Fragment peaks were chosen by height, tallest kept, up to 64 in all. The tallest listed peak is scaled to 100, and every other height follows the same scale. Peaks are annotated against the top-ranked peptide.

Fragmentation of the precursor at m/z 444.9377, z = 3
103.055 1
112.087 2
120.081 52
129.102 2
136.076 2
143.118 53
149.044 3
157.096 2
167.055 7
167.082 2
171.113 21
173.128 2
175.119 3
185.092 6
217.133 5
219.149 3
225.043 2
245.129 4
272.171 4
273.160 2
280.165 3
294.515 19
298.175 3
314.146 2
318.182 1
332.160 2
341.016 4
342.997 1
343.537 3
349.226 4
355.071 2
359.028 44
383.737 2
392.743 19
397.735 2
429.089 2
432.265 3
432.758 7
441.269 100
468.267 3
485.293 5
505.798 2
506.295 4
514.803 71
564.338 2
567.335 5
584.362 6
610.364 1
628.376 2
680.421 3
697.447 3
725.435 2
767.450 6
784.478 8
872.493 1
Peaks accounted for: none made
Best match: no confident match
Neutral mass: 1331.791 Da

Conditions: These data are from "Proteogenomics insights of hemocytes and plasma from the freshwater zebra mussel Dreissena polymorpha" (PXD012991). Sampled organism(s): Dreissena polymorpha. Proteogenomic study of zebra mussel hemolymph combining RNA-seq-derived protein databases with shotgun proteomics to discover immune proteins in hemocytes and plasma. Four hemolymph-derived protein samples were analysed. For digestion, trypsin was used. The experiment used Q Exactive as its mass spectrometer.